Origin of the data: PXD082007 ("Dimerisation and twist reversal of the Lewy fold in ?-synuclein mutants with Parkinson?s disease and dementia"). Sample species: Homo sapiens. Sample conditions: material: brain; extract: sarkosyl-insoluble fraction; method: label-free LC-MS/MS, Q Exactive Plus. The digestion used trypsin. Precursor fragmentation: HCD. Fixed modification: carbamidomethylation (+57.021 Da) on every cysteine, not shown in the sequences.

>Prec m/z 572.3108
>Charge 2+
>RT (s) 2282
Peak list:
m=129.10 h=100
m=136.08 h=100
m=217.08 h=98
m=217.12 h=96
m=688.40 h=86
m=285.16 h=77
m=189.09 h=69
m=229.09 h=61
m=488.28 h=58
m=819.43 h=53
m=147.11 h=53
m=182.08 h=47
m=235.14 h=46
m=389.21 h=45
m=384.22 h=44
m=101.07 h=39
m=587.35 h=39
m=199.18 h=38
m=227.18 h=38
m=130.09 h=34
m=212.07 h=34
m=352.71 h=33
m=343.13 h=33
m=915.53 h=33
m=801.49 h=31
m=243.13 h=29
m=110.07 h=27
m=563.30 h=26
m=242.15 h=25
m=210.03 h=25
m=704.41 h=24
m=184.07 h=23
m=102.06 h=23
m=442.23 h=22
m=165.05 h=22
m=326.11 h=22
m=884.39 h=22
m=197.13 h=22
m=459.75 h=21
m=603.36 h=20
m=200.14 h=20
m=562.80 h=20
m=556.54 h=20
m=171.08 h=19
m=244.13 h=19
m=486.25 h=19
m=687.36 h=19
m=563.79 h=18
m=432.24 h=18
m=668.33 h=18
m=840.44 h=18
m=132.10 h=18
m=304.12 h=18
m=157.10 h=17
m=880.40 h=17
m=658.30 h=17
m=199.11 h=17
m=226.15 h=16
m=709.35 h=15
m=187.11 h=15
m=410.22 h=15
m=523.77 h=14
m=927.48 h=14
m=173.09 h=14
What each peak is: [(129.10, "y1-H2O"), (130.09, "y1-NH3"), (147.11, "y1"), (200.14, "y2-H2O"), (212.07, "b2-NH3"), (229.09, "b2"), (326.11, "b3-NH3"), (343.13, "b3"), (389.21, "y4"), (488.28, "y5"), (563.30, "prec-H2O++"), (563.79, "prec-NH3++"), (587.35, "y6"), (688.40, "y7"), (915.53, "y9")]
Hits:
1. NNNLTVVGNAK [0.99]
Modified residues: none
Formula: C47H82N16O17
Calculated monoisotopic mass: 1142.6044 Da
Mass error: +2.3 ppm
Backbone bonds with an ion: 7 of 10
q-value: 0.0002
From protein: WD repeat-containing protein 13 (WDR13, Q9H1Z4)
Position in protein: 272-282
Species: Homo sapiens
Measured neutral mass: 1142.607 Da
Specificity: one end was not made by the enzyme
Order not shown by the fragments: G8-A10